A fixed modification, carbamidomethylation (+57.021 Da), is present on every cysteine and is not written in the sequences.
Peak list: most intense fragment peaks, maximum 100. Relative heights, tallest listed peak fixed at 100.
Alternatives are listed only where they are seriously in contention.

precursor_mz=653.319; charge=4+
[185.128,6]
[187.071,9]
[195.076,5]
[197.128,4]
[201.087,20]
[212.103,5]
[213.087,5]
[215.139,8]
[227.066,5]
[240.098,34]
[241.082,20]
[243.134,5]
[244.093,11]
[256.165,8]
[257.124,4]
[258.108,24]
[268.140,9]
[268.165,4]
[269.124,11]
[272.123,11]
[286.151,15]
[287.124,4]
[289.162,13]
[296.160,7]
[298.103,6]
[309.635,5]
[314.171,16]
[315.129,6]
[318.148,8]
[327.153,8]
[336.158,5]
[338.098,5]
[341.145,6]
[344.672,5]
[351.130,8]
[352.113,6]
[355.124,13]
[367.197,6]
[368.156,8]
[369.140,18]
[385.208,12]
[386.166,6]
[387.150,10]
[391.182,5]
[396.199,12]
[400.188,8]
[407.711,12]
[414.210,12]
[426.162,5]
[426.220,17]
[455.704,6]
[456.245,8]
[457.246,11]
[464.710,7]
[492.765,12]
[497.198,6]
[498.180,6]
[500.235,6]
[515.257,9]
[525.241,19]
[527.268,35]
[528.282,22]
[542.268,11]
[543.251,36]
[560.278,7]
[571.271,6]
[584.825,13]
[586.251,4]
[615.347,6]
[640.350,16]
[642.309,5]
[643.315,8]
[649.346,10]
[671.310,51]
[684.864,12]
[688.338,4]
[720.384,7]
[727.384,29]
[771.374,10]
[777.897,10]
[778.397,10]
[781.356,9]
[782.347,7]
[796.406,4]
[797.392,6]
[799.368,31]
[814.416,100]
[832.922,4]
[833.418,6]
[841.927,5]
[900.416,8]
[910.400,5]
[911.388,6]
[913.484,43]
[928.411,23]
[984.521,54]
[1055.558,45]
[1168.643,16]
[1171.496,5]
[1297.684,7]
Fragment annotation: 289.16 is y2 | 426.22 is y3 | 527.27 is y4 | 640.35 is y5 | 727.38 is y6 | 243.13 is y6 3+ | 814.42 is y7 | 407.71 is y7 2+ | 913.48 is y8 | 457.25 is y8 2+ | 984.52 is y9 | 492.77 is y9 2+ | 1055.56 is y10 | 528.28 is y10 2+ | 1168.64 is y11 | 584.83 is y11 2+ | 1297.68 is y12 | 649.35 is y12 2+ | 684.86 is y13 2+ | 720.38 is y14 2+ | 777.90 is y15 2+ | 841.93 is y16 2+ | 286.15 is b2 | 414.21 is b3 | 543.25 is b4 | 671.31 is b5 | 336.16 is b5 2+ | 799.37 is b6 | 400.19 is b6 2+ | 928.41 is b7 | 464.71 is b7 2+ | 1171.50 is b9 | 586.25 is b9 2+ | 796.41 is y7-H2O | 797.39 is y7-NH3 | 832.92 is y16-H2O 2+ | 833.42 is y16-NH3 2+ | 268.14 is b2-H2O | 269.12 is b2-NH3 | 396.20 is b3-H2O | 525.24 is b4-H2O | 327.15 is b5-H2O 2+ | 781.36 is b6-H2O | 782.35 is b6-NH3 | 391.18 is b6-H2O 2+ | 910.40 is b7-H2O | 911.39 is b7-NH3 | 455.70 is b7-H2O 2+ | 515.26 is a4 | 643.32 is a5 | 771.37 is a6 | 900.42 is a7 | 185.13 is int(LA) | 187.07 is int(DA) | 197.13 is int(IT-H2O) | 201.09 is int(AE) | 215.14 is int(IT) | 240.10 is int(QE-H2O) | 244.09 is int(QD) | 256.17 is int(LAA) | 257.12 is int(QQ) | 258.11 is int(QE) | 272.12 is int(AAE) | 296.16 is int(AEL-H2O) | 314.17 is int(AEL) | 315.13 is int(QDA) | 368.16 is int(QEQ-H2O) | 385.21 is int(AAEL) | 386.17 is int(QEQ) | 387.15 is int(DAAE) | 542.27 is int(RQEQ) | 778.40 is y15 2+ isotope
Interpretation: ERQEQQEQDAAELAAVSSITHNR - 99%
Calculated monoisotopic mass: 2609.2430 Da; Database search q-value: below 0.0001; Protein: DNA-directed RNA polymerase subunit omega (rpoZ, B6EPJ3); Neutral mass: 2609.247 Da

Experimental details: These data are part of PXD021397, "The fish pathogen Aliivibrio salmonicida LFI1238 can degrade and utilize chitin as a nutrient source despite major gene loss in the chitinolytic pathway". The sample was prepared from Aliivibrio salmonicida LFI1238. Sample conditions: strain: LFI1238; medium: minimal medium with 1% beta-chitin as sole carbon source; time: mid-exponential phase. Protease for the digest: trypsin. Spectra from Q Exactive, fragmentation method HCD.